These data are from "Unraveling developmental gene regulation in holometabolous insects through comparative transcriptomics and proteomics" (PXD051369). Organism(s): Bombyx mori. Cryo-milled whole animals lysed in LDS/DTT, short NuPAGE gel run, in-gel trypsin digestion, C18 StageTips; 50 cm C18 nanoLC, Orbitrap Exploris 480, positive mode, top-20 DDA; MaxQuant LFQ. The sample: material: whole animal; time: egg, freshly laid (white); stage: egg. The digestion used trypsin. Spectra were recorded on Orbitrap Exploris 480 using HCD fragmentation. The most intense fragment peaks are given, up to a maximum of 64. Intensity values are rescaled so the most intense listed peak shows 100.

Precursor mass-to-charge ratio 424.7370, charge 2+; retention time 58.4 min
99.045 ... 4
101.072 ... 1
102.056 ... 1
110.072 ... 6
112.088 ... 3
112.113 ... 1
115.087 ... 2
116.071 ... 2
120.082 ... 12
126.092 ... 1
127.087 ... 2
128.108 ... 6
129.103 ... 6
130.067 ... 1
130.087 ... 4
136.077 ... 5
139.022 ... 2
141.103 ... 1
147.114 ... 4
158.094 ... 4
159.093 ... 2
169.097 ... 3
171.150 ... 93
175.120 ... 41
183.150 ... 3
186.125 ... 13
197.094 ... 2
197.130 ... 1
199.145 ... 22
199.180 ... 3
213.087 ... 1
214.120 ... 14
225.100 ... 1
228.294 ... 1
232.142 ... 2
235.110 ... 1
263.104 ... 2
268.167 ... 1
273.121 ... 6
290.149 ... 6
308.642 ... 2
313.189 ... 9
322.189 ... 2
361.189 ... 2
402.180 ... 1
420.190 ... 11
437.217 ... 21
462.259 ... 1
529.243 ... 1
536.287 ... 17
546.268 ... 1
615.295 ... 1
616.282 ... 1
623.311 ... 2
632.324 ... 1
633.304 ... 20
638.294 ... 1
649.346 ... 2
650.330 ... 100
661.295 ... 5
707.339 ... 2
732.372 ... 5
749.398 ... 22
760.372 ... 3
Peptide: VVNVFDR
Probability: 0.99
PTMs: none | Error: +5.0 ppm | Matched intensity: 81% | Bond coverage: 6 of 6 | Protein: Glucosidase 2 subunit beta (101746261, L8B6C5) | Organism: Bombyx mori | Neutral mass: 847.459 Da
Fragment matches:
mz,ion
112.088,immonium R-17
120.082,immonium F
158.094,y_1-17
171.150,a_2
175.120,y_1
186.125,int VN-28
199.145,b_2
214.120,int VN
235.110,int FD-28
263.104,int FD
273.121,y_2-17
290.149,y_2
313.189,b_3
361.189,int NVF
420.190,y_3-17
437.217,y_3
536.287,y_4
632.324,y_5-18
633.304,y_5-17
650.330,y_5
732.372,y_6-17
749.398,y_6